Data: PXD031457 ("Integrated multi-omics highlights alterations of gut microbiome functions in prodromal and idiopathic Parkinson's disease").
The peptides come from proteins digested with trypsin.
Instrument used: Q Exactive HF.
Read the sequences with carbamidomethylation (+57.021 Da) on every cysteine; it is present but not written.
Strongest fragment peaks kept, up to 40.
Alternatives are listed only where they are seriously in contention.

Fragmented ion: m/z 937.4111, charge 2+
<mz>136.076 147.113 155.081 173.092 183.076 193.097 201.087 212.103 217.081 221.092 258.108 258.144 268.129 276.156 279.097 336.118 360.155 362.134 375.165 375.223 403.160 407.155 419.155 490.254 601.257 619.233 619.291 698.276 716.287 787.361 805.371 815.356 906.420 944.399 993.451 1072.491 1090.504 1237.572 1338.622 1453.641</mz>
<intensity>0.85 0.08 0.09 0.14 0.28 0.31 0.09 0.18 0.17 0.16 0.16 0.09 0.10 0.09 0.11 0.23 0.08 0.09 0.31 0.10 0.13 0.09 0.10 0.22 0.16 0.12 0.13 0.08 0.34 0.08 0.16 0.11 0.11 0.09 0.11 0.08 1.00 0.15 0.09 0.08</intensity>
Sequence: EAGYDTFPSTWEDVEK
Conf.: firm
Mods: none
Calculated monoisotopic mass: 1872.8054 Da
Precursor mass error: +1.2 ppm
Explained intensity: 87%
Order not shown by the fragments: E1-A2
Identified fragments:
ion	m/z
immonium Y	136.076
y1	147.113
a2	173.092
b2-H2O	183.076
internal GY-CO	193.097
b2	201.087
internal DT	217.081
internal GY	221.092
b3	258.108
y2-H2O	258.144
y2	276.156
internal YD	279.097
internal GYD	336.118
internal STW	375.165
y3	375.223
b4-H2O	403.160
internal AGYD	407.155
y4	490.254
internal PSTWE	601.257
b6-H2O	619.233
y5	619.291
internal PSTWED	716.287
y6-H2O	787.361
y6	805.371
y7	906.420
y8	993.451
y9-H2O	1072.491
y9	1090.504
y10	1237.572
y11	1338.622
y12	1453.641